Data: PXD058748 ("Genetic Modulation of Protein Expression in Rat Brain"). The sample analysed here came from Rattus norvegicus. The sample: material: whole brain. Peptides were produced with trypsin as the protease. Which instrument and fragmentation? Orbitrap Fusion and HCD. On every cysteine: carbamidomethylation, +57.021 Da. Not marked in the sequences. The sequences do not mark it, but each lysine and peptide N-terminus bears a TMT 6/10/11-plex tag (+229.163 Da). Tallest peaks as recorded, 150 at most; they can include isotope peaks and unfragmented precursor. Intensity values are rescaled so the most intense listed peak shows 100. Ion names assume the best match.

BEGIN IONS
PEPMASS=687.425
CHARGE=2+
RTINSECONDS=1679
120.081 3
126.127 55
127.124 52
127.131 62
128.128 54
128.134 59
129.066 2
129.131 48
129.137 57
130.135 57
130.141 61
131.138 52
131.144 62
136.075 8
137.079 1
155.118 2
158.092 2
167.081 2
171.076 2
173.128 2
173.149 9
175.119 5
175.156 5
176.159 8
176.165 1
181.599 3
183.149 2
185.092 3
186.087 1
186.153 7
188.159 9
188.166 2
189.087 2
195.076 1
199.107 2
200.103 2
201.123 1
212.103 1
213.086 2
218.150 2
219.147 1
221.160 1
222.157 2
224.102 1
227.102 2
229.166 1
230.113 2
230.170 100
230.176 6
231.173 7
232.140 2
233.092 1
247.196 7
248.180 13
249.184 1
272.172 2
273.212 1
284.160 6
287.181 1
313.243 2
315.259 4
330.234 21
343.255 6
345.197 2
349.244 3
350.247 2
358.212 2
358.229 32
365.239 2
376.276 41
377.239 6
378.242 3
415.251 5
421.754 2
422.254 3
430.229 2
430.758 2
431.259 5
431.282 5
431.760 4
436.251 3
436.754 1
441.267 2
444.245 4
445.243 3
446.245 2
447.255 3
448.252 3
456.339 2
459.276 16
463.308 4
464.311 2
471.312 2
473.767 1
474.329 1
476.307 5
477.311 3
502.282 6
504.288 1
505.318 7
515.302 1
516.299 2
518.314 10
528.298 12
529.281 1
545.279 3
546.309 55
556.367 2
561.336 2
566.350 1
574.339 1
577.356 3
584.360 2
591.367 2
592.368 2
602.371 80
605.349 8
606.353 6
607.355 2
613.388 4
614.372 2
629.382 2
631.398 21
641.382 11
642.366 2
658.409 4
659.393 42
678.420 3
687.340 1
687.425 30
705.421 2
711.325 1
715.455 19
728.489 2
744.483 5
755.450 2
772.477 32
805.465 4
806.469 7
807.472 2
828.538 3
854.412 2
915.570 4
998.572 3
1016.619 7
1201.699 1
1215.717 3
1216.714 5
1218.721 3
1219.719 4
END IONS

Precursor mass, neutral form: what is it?
In daltons, 1372.835, from (m/z − 1.00728) × 2.

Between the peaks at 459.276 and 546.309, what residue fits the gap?
Here the gap is 87.033, a match for serine (S) with its residue mass of 87.032.

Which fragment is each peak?
reporter 126.127
reporter 127.124
reporter 127.131
reporter 128.128
reporter 128.134
reporter 129.131
reporter 129.137
reporter 130.135
reporter 130.141
reporter 131.138
reporter 131.144
int TS-H2O 171.076
int SI-CO 173.128
int TS 189.087
int PE-CO 199.107
int SI 201.123
int PE 227.102
intact tag 230.170
intact tag M+1 231.173
a1 330.234
b1 358.229
y1 376.276
a2 431.282
b2-H2O 441.267
b2 459.276
y2 505.318
a3 518.314
b3-H2O 528.298
b3-NH3 529.281
b3 546.309
y3-H2O 584.360
y3 602.371
a4 631.398
b4-H2O 641.382
b4-NH3 642.366
b4 659.393
p-H2O(2+) 678.420
p(2+) 687.425
y4 715.455
a5 744.483
b5-NH3 755.450
b5 772.477
y5 828.538
y6 915.570
b7 998.572
y7 1016.619

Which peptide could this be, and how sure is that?
* QTSILPEK, secure, 99%

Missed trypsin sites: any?
None were missed.

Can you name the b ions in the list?
b1, b2, b3, b4, b5 and b7.

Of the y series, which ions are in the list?
y1, y2, y3, y4, y5, y6 and y7.

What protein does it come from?
Tripartite motif-containing protein 2 (Trim2, D3ZQG6), residues 65 to 72.